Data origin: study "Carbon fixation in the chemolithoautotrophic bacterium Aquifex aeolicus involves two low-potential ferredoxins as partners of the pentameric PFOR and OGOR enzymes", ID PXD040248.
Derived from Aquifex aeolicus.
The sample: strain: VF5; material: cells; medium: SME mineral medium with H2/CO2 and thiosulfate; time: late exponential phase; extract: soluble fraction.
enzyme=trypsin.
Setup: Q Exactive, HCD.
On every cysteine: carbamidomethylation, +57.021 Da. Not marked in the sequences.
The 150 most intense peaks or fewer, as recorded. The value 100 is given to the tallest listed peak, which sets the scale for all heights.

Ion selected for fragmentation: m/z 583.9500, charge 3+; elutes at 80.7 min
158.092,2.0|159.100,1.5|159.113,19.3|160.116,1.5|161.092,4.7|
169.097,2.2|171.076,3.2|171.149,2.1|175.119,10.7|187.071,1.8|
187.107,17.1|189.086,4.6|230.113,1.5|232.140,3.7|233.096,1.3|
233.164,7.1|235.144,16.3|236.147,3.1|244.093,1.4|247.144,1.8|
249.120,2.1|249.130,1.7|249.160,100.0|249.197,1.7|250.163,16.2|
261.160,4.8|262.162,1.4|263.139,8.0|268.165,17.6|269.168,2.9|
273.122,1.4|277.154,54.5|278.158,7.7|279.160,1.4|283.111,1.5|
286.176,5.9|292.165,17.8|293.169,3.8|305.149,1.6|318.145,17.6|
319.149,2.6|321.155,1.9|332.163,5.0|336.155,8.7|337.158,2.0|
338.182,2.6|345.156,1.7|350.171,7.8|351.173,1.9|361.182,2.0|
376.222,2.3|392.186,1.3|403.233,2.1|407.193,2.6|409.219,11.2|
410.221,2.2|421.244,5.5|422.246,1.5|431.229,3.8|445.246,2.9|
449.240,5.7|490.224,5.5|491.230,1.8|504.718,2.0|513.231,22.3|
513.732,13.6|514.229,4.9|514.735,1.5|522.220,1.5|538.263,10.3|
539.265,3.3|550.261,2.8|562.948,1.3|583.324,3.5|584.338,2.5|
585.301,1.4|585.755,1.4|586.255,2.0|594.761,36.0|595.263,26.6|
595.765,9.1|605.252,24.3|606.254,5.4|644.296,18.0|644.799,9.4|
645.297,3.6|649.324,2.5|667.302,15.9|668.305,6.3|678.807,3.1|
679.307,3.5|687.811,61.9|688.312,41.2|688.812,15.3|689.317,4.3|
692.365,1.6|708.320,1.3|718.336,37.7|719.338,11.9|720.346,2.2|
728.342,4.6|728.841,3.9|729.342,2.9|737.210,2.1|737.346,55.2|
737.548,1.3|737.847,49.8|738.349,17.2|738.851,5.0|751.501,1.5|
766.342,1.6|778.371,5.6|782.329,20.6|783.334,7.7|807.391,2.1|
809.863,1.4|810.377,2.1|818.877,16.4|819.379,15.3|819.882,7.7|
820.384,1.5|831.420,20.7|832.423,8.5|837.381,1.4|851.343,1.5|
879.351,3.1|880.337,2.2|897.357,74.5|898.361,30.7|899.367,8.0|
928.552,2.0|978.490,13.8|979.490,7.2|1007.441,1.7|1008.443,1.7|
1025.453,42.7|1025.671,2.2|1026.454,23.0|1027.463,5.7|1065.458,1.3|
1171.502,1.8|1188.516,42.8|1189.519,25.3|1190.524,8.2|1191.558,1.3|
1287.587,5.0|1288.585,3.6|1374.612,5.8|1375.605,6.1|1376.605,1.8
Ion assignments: 158.092: y(1)-NH3; 159.113: int. VS-CO; 160.116: int. VS-CO iso1; 169.097: int. VS-H2O; 175.119: y(1); 187.107: int. VS; 235.144: int. YV-CO; 236.147: int. YV-CO iso1; 249.160: a(2); 250.163: a(2) iso1; 263.139: int. YV; 268.165: int. VSV-H2O; 269.168: int. VSV-H2O iso1; 277.154: b(2); 278.158: b(2) iso1; 279.160: b(2) iso2; 286.176: int. VSV; 292.165: int. YK; 293.169: int. YK iso1; 321.155: y(2)-NH3; 332.163: int. YVS-H2O; 338.182: y(2); 350.171: int. YVS; 351.173: int. YVS iso1; 376.222: b(3); 407.193: int. YKD; 409.219: y(3); 410.221: y(3) iso1; 445.246: b(4)-H2O; 504.718: y(8)-NH3^2+; 513.231: y(8)^2+; 513.732: y(8)^2+ iso1; 514.229: y(8)^2+ iso2; 514.735: y(8)^2+ iso3; 522.220: int. YKDD; 538.263: y(4); 539.265: y(4) iso1; 585.755: y(9)-H2O^2+; 586.255: y(9)-H2O^2+ iso1; 594.761: y(9)^2+; 595.263: y(9)^2+ iso1; 595.765: y(9)^2+ iso2; 644.296: y(10)^2+; 644.799: y(10)^2+ iso1; 645.297: y(10)^2+ iso2; 667.302: y(5); 668.305: y(5) iso1; 678.807: y(11)-H2O^2+; 679.307: y(11)-H2O^2+ iso1; 687.811: y(11)^2+; 688.312: y(11)^2+ iso1; 688.812: y(11)^2+ iso2; 689.317: y(11)^2+ iso3; 728.342: y(12)-H2O^2+; 728.841: y(12)-H2O^2+ iso1; 729.342: y(12)-H2O^2+ iso2; 737.346: y(12)^2+; 737.847: y(12)^2+ iso1; 738.349: y(12)^2+ iso2; 738.851: y(12)^2+ iso3; 782.329: y(6); 783.334: y(6) iso1; 818.877: y(13)^2+; 819.379: y(13)^2+ iso1; 819.882: y(13)^2+ iso2; 820.384: y(13)^2+ iso3; 879.351: y(7)-H2O; 880.337: y(7)-NH3; 897.357: y(7); 898.361: y(7) iso1; 899.367: y(7) iso2; 1007.441: y(8)-H2O; 1008.443: y(8)-H2O iso1; 1025.453: y(8); 1026.454: y(8) iso1; 1027.463: y(8) iso2; 1188.516: y(9); 1189.519: y(9) iso1; 1190.524: y(9) iso2; 1287.587: y(10); 1288.585: y(10) iso1; 1374.612: y(11); 1375.605: y(11) iso1; 1376.605: y(11) iso2
Proposed peptide: LYVSVYKDDEEAYR
Estimated confidence: 0.99
Mass error: +1.4 ppm
Share of listed intensity explained: 80%
Bond coverage: 13 of 13
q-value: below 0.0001
Protein match: Alanine--tRNA ligase (alaS, O67323)
Location: 126-139
Protein's organism: Aquifex aeolicus
Precursor neutral mass: 1748.828 Da
Probable co-eluting peptide: STFLIDEEGR/2 at m/z 583.79, with 189.086: b(2); 232.140: y(2); 336.155: b(3); 361.182: y(3); 449.240: b(4); 490.224: y(4); 605.252: y(5); 718.336: y(6); 831.420: y(7); 978.490: y(8)